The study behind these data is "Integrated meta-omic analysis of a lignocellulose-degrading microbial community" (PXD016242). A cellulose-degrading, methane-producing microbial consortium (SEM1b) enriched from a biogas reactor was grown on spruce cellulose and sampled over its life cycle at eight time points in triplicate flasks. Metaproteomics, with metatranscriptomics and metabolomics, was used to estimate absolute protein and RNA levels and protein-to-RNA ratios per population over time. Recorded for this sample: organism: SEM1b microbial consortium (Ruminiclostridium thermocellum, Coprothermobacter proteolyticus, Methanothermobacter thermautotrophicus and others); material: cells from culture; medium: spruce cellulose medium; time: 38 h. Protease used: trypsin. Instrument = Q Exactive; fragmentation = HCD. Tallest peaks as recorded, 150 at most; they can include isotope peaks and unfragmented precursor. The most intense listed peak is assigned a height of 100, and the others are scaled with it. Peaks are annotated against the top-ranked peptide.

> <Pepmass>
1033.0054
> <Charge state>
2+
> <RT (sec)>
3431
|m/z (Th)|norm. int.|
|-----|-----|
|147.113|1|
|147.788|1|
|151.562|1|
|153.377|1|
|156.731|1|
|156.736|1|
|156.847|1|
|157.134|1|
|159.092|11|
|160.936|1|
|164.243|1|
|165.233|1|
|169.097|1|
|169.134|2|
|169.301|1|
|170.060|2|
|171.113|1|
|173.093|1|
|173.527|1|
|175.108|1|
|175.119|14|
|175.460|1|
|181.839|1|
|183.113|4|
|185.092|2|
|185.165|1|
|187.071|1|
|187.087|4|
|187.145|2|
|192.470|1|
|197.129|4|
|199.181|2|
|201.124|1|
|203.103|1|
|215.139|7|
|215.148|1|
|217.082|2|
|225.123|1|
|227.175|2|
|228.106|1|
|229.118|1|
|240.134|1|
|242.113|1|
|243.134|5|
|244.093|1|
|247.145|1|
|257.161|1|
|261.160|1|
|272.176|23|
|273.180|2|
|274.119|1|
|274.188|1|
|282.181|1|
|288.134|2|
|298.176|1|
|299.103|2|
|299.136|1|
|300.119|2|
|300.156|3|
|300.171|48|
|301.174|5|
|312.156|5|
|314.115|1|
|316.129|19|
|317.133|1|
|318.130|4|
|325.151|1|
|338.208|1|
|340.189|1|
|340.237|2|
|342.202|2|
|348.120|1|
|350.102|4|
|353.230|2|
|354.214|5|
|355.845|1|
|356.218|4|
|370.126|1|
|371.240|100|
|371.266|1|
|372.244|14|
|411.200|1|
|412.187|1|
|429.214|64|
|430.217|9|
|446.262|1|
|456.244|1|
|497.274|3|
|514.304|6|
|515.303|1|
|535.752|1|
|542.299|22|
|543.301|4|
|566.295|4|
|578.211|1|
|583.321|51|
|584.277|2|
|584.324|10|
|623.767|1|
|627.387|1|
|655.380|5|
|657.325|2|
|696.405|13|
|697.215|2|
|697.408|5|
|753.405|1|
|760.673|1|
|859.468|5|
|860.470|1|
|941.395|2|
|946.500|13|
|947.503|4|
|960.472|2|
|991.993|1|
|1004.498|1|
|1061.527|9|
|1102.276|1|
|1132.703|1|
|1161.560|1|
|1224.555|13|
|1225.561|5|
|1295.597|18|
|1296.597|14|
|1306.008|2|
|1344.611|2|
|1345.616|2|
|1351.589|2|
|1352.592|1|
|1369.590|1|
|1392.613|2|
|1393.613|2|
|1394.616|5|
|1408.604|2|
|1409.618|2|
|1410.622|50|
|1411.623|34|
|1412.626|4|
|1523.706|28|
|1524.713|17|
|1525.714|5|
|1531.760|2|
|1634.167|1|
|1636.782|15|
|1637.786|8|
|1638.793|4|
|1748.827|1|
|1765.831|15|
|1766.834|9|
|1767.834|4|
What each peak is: 175.119 y1, 274.188 y2, 371.240 y3, 583.321 y5, 696.405 y6, 859.468 y7, 946.500 y8, 1061.527 y9, 1224.555 y10, 1295.597 y11, 1410.622 y12, 1523.706 y13, 1636.782 y14, 1765.831 y15, 300.171 b2, 429.214 b3, 542.299 b4, 655.380 b5, 1369.590 b11, 257.161 y2-NH3, 353.230 y3-H2O, 354.214 y3-NH3, 566.295 y5-NH3, 1392.613 y12-H2O, 411.200 b3-H2O, 1351.589 b11-H2O, 272.176 a2, 514.304 a4, 627.387 a5, 169.134 PV-CO internal, 187.071 DA internal, 197.129 PV internal, 199.181 LI-CO internal, 201.124 ID-CO internal, 215.139 EL-CO internal, 225.123 EL-H2O internal, 227.175 LI internal, 229.118 ID internal, 243.134 EL internal, 288.134 WE-CO internal, 300.156 IDA internal, 312.156 DPV internal, 316.129 WE internal, 338.208 ELI-H2O internal, 342.202 LID internal, 350.102 DAM[+31.9898] internal, 356.218 ELI internal, 159.092 imm W, 273.180 a2 isotope, 301.174 b2 isotope, 317.133 WE internal isotope, 372.244 y3 isotope, 430.217 b3 isotope, 515.303 a4 isotope, 543.301 b4 isotope, 584.324 y5 isotope, 697.408 y6 isotope, 860.470 y7 isotope, 947.503 y8 isotope, 1225.561 y10 isotope, 1296.597 y11 isotope, 1352.592 b11-H2O isotope, 1393.613 y12-H2O isotope, 1411.623 y12 isotope, 1412.626 y12 2nd isotope, 1524.713 y13 isotope, 1525.714 y13 2nd isotope, 1637.786 y14 isotope, 1638.793 y14 2nd isotope, 1766.834 y15 isotope, 1767.834 y15 2nd isotope
Proposed peptide: IWELIDAM[+31.9898]DSYIPDPVR, probability 90%
Formula: C93H141N21O30S; Precursor mass error: +4.3 ppm; Order not fixed by the main ion series: I1-W2, P13-D14